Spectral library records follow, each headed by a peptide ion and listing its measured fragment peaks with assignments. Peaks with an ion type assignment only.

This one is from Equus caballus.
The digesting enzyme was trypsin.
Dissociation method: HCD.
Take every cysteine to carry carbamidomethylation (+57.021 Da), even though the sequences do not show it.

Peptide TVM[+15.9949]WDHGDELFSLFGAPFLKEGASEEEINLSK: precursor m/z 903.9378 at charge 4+
259.093 ... 12 internal EE
261.160 ... 17 internal LF
276.134 ... 14 internal FGA
318.183 ... 12 internal LFG
347.230 ... 19 y3
358.215 ... 44 internal PFL
373.189 ... 19 internal FGAP
461.271 ... 54 y4
544.212 ... 18 b9^2
574.356 ... 23 y5
600.759 ... 22 b10^2
615.349 ... 17 internal PFLKE
703.410 ... 13 y6
708.805 ... 24 b12-H2O^2
717.350 ... 13 y13^2
773.904 ... 14 y14^2
786.331 ... 16 b6
832.441 ... 32 y7
886.961 ... 13 y16-H2O^2
895.967 ... 75 y16^2
896.466 ... 90 y16^2+i
931.478 ... 14 y17^2
959.991 ... 46 y18^2
1023.420 ... 18 b9-CH4SO
1033.520 ... 64 y19^2
1048.515 ... 20 y9
1069.425 ... 16 b9-H2O
1087.411 ... 100 b9
1133.574 ... 18 y21^2
1176.579 ... 59 y11
1200.503 ... 97 b10
1287.596 ... 20 y12-H2O
1305.615 ... 51 y12
1347.591 ... 24 b11
1416.599 ... 52 b12-H2O
1433.726 ... 36 y13
1546.779 ... 12 y14
1547.780 ... 14 y14+i
1790.907 ... 15 y16
Assignment confidence: good

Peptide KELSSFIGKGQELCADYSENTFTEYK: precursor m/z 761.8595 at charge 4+
215.139 ... 44 internal EL-CO
216.098 ... 25 internal NT
217.082 ... 20 internal SE
223.108 ... 24 internal YS-CO
232.076 ... 19 internal CA
240.134 ... 66 b2-H2O
243.134 ... 26 internal EL
251.102 ... 32 internal YS
310.176 ... 62 y2
347.103 ... 55 internal CAD
540.265 ... 58 y4
545.290 ... 28 b5
579.809 ... 22 b11-NH3^2
588.326 ... 25 b11^2
652.842 ... 43 b12^2
687.347 ... 52 y5
692.364 ... 46 b6
709.388 ... 44 b13^2
788.391 ... 74 y6
789.408 ... 30 b14^2
805.452 ... 73 b7
882.431 ... 100 b16^2
902.436 ... 75 y7
1031.478 ... 36 y8
1101.491 ... 31 y9-NH3
1118.498 ... 57 y9
Assignment confidence: firm

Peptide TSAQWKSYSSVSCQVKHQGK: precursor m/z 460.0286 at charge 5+
159.077 ... 12 internal SA
159.092 ... 31 immonium W
161.092 ... 53 a2
171.077 ... 28 b2-H2O
186.124 ... 8 y2-H2O
187.107 ... 11 y2-NH3
189.087 ... 38 b2
200.103 ... 22 internal AQ
204.134 ... 35 y2
220.075 ... 10 internal SC-CO
223.108 ... 34 internal SY-CO
242.113 ... 20 b3-H2O
248.070 ... 32 internal SC
251.103 ... 10 internal SY
266.125 ... 17 internal HQ
289.097 ... 13 internal CQ
314.183 ... 17 y3-H2O
315.169 ... 25 y3-NH3
332.193 ... 27 y3
376.128 ... 19 internal SCQ
388.180 ... 13 b4
404.231 ... 14 y7-NH3^2
451.241 ... 7 y4-H2O
469.252 ... 49 y4
475.199 ... 7 internal VSCQ
484.241 ... 7 y8-NH3^2
492.757 ... 26 y8^2
527.266 ... 11 y9-H2O^2
527.763 ... 15 y9-NH3^2
536.272 ... 100 y9^2
574.261 ... 9 b5
585.805 ... 15 y10^2
597.349 ... 34 y5
629.319 ... 9 y11^2
672.839 ... 8 y12^2
696.420 ... 22 y6
771.374 ... 6 b7-H2O
789.393 ... 13 b7
797.889 ... 7 y14^2
807.452 ... 15 y7-NH3
824.480 ... 15 y7
984.508 ... 6 y8
1071.528 ... 10 y9
Assignment confidence: firm

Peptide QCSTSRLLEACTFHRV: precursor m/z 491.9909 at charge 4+
272.069 ... 27 b2-NH3
274.186 ... 23 y2
279.662 ... 17 y4^2
408.194 ... 18 b7-H2O^2
410.199 ... 18 y6^2
411.247 ... 100 y3
464.735 ... 21 b8-H2O^2
529.256 ... 46 b9-H2O^2
558.316 ... 66 y4
564.778 ... 25 b10-H2O^2
565.271 ... 19 b10-NH3^2
644.796 ... 24 b11-H2O^2
659.359 ... 64 y5
744.890 ... 24 y12^2
819.394 ... 28 y6
890.432 ... 26 y7
1019.479 ... 19 y8
Assignment confidence: firm

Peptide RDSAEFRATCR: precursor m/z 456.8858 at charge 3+
157.109 ... 11 y1-H2O
158.093 ... 16 y1-NH3
159.075 ... 8 internal SA
175.119 ... 44 y1
272.136 ... 14 b2
318.123 ... 9 y2-NH3
359.166 ... 13 b3
402.211 ... 8 a4
405.706 ... 100 y6^2
430.206 ... 23 b4
436.198 ... 15 y3
451.210 ... 20 p-NH3^3
507.231 ... 37 y4
517.760 ... 8 b9^2
531.253 ... 37 a5
542.225 ... 10 b5-NH3
549.266 ... 9 y9^2
559.249 ... 54 b5
606.775 ... 35 y10^2
646.310 ... 18 y5-NH3
706.316 ... 12 b6
793.373 ... 10 y6-NH3
Assignment confidence: firm

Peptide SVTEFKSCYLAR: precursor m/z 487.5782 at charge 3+
157.132 ... 3 internal LA-CO
158.093 ... 9 y1-NH3
159.113 ... 100 a2
175.119 ... 40 y1
185.129 ... 3 internal LA
187.108 ... 10 b2
201.125 ... 4 internal VT
203.103 ... 20 internal TE-CO
229.130 ... 8 y2-NH3
231.096 ... 21 internal TE
246.155 ... 6 y2
248.070 ... 4 internal SC
276.170 ... 11 internal FK
359.238 ... 5 y3
411.136 ... 5 internal SCY
449.232 ... 6 y7^2
522.305 ... 10 y4
522.768 ... 6 y8^2
587.296 ... 4 y9^2
637.817 ... 4 y10^2
638.323 ... 5 y10^2+i
682.333 ... 13 y5
751.354 ... 4 y6-H2O
769.366 ... 52 y6
897.460 ... 18 y7
1044.530 ... 12 y8
Assignment confidence: firm